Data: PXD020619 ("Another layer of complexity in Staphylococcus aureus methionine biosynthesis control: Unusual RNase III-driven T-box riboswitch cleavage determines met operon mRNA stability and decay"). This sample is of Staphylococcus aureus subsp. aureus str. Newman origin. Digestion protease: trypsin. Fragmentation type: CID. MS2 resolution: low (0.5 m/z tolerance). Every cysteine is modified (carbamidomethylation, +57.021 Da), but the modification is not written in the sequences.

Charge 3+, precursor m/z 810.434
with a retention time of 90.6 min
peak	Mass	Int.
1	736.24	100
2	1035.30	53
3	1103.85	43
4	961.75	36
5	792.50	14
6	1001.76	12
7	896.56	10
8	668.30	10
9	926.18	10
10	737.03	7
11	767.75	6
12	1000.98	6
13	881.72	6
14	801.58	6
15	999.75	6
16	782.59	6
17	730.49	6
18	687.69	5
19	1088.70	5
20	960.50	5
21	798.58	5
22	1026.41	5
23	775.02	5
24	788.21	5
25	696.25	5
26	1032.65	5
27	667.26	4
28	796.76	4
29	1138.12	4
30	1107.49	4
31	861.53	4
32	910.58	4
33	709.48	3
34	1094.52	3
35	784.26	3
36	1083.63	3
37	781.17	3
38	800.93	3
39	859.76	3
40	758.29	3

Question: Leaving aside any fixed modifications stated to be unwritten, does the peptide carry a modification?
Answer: Yes, this peptide has a heavy SILAC label on K2, a heavy SILAC label on K13 and a heavy SILAC label on K22.

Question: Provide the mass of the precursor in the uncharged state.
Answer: That works out to 2428.280 Da: (m/z − 1.00728) × 3.

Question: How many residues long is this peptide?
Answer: A total of 22 residues.

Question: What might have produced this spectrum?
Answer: {"SK(+8.01)HFAEELLNGYK(+8.01)EVATNAGVK(+8.01)": "near certain"}

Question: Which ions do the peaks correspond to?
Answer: y7 668.30 | y20^3+ 736.24 | y16^2+ 861.53 | y9 896.56 | y17^2+ 926.18 | y18^2+ 961.75 | y10 1032.65 | y19^2+ 1035.30 | b20^2+ 1088.70 | y20^2+ 1103.85

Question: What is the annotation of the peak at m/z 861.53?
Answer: m/z 861.53 is labelled y16^2+, which refers to the last 16 residues (ELLNGYKEVATNAGVK), charge 2+.